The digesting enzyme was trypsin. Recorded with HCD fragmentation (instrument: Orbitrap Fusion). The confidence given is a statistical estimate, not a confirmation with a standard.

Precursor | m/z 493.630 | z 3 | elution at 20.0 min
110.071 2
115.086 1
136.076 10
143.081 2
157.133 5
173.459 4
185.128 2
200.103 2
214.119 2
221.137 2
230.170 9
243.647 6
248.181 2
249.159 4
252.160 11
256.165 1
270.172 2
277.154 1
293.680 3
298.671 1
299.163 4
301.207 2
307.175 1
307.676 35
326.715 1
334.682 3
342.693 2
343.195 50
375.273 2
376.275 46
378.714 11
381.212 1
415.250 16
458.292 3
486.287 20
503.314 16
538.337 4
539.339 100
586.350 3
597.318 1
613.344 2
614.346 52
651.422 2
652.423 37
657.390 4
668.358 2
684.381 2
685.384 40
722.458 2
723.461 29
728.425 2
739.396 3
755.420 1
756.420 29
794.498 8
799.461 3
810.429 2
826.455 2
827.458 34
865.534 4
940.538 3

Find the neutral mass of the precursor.
Using (m/z − 1.00728) × 3, the mass is 1477.868 Da.

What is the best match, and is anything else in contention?
#1 (+229.16)-ANAQAAALYK(+229.16) [confident, 99%]

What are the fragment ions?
[(539.339, "y2+"), (614.346, "b4+"), (376.275, "y1+"), (685.384, "b5+"), (652.423, "y3+"), (827.458, "b7+"), (723.461, "y4+"), (756.420, "b6+"), (486.287, "b3+"), (415.250, "b2+"), (136.076, "imm Y"), (230.170, "cleaved tag"), (794.498, "y5+"), (157.133, "int. AL-CO"), (865.534, "y6+"), (249.159, "int. LY-CO"), (657.390, "a5+"), (586.350, "a4+"), (799.461, "a7+"), (458.292, "a3+"), (940.538, "b8+"), (739.396, "b6-NH3+"), (728.425, "a6+"), (668.358, "b5-NH3+"), (143.081, "int. AA"), (214.119, "int. AAA"), (270.172, "y2++"), (301.207, "b1+"), (185.128, "int. AL"), (810.429, "b7-NH3+"), (200.103, "int. AQ"), (597.318, "b4-NH3+"), (326.715, "y3++"), (256.165, "int. AAL"), (277.154, "int. LY"), (115.086, "int. AA-CO")]

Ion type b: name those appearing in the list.
b1, b2, b3, b4, b5, b6, b7 and b8.

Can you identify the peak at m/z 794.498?
m/z 794.498 represents y5+, namely the last 5 residues (AALYK), charge 1+.

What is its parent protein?
Macrophage-capping protein (CAPG, P40121), residues 244 to 253.

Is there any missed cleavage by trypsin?
No.